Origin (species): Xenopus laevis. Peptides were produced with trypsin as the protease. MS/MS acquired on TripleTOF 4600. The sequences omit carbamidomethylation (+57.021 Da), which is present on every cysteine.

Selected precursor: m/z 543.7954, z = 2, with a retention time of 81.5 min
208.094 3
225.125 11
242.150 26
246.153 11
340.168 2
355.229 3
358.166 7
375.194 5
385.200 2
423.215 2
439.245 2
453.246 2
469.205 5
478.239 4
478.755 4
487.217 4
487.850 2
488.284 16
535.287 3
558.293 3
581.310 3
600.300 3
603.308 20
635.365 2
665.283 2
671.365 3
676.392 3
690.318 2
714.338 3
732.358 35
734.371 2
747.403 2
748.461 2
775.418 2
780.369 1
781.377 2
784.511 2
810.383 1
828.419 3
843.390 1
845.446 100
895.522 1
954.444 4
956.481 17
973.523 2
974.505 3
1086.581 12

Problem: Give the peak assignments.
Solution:
b2-17	225.13
b2	242.15
y2	246.15
b3	355.23
y3-17	358.17
y3	375.19
y7^2+	423.22
y8-18^2+	478.24
y4	488.28
p-17^2+	535.29
y5	603.31
y6-18	714.34
y6	732.36
y7-17	828.42
y7	845.45
y8-17	956.48
p	1086.58

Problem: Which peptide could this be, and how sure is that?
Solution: LQIEDLEAR, probability 99%

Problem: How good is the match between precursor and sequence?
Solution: The theoretical m/z is 543.7931, which gives an error of +4.2 ppm.